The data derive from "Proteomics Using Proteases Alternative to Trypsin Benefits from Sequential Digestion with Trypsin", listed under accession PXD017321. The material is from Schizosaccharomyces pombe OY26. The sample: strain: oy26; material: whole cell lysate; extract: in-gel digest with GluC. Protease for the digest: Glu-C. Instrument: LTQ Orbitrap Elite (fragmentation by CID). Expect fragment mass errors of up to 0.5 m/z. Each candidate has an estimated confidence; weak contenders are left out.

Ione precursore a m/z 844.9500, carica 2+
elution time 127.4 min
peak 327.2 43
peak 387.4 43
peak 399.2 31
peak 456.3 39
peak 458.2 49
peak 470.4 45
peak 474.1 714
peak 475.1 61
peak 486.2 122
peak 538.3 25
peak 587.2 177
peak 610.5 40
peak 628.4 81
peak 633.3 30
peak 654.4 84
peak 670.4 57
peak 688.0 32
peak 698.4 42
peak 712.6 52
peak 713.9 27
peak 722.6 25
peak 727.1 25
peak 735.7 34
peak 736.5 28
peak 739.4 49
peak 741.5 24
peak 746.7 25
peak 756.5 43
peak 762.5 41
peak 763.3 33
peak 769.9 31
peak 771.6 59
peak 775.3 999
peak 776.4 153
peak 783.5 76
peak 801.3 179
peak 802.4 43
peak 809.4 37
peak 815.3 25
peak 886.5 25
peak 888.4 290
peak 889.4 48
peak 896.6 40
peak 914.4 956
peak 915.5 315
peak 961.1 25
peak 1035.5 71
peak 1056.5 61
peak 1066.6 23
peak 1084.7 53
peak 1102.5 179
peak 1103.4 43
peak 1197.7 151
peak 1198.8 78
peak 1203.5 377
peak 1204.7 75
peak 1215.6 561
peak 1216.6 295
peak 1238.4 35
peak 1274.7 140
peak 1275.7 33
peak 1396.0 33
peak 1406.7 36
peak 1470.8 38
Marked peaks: y5 474.1 | y6 587.2 | y8 775.3 | y9 888.4 | y10 1035.5 | y12 1203.5 | y13 1274.7 | b5 486.2 | b7 654.4 | b8 801.3 | b9 914.4 | b11 1102.5 | b12 1215.6 | b15 1470.8 | b12-H2O 1197.7 | a5 458.2 | a9 886.5 | y5 isotope 475.1 | y8 isotope 776.4 | b8 isotope 802.4 | y9 isotope 889.4 | b9 isotope 915.5 | b11 isotope 1103.4 | b12-H2O isotope 1198.8 | y12 isotope 1204.7 | b12 isotope 1216.6 | y13 isotope 1275.7
Candidate sequences: {"VLAMAPAFISTLPTGAE": "99%"}
Modifications: none; Elemental formula: C77H125N17O23S; Theoretical neutral mass: 1687.8855 Da; Mass error: -0.0 ppm; Explained intensity: 81%; Cleavages seen: 8 of 16; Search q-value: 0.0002